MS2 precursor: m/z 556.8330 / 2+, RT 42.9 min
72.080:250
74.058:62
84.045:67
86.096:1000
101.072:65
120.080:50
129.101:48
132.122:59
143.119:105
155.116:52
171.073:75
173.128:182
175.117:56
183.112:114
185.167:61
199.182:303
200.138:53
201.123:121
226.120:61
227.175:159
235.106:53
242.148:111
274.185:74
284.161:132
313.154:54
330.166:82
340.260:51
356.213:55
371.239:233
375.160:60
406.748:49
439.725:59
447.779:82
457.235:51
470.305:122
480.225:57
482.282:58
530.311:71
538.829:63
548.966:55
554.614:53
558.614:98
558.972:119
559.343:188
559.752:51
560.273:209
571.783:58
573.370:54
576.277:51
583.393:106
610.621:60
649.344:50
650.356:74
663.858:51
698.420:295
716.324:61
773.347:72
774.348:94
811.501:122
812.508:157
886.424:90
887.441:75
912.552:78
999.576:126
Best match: ISTLDLVPVR (99%)
Modifications: none
Error: -7.8 ppm
Backbone bonds with an ion: 9 of 9
Observed mass: 1111.651 Da
Order not fixed by the main ion series: none
Fragment ions: [(72.080, "Imm-V"), (86.096, "Imm-L/I"), (173.128, "a2"), (175.117, "y1"), (183.112, "b2-H2O"), (201.123, "b2"), (274.185, "y2"), (284.161, "b3-H2O"), (330.166, "int TLD"), (371.239, "y3"), (447.779, "y8-H2O++"), (470.305, "y4"), (583.393, "y5"), (698.420, "y6"), (811.501, "y7"), (912.552, "y8"), (999.576, "y9")]

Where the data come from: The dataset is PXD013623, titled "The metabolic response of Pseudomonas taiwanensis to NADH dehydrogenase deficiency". Taxonomy: Pseudomonas taiwanensis. Experimental condition: strain: VLB120; material: cells. For digestion, trypsin was used. The experiment used 6550 iFunnel Q-TOF LC/MS as its mass spectrometer.